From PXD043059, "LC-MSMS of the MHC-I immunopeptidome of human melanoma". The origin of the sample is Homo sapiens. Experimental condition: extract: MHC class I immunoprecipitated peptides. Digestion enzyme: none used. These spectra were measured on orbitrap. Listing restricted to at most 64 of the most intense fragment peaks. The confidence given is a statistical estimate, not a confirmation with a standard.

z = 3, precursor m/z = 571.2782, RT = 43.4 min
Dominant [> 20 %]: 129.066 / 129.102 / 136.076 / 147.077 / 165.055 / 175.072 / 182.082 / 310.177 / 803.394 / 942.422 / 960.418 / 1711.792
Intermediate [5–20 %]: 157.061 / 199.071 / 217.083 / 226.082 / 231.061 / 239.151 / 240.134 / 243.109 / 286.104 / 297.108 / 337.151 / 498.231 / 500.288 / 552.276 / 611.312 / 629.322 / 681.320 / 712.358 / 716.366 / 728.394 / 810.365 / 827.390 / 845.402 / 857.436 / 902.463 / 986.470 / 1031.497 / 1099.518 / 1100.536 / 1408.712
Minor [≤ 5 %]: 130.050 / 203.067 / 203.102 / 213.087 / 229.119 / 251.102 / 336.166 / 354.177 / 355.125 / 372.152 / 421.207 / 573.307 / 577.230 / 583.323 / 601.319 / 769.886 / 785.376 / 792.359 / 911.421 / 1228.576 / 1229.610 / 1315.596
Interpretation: SSELRTEVEENQKY (very high, 99%)
Modified residues: none | Chemical formula: C71H114N20O29 | Calculated monoisotopic mass: 1710.8061 Da | Bond coverage: 9 of 13 | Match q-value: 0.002 | Protein match: UDP-glucose:glycoprotein glucosyltransferase 1 (UGGT1, Q9NYU2) | Organism: Homo sapiens | Precursor neutral mass: 1710.813 Da
Annotated peaks: 182.082 is y1; 310.177 is y2; 552.276 is y4; 681.320 is y5; 810.365 is y6; 1408.712 is y11; 175.072 is b2; 573.307 is b5; 803.394 is b7; 902.463 is b8; 1031.497 is b9; 421.207 is y3-NH3; 792.359 is y6-H2O; 157.061 is b2-H2O; 286.104 is b3-H2O; 785.376 is b7-H2O; 147.077 is a2; 199.071 is int SE-H2O; 217.083 is int SE; 229.119 is int EV; 243.109 is int NQ; 372.152 is int ENQ; 136.076 is imm Y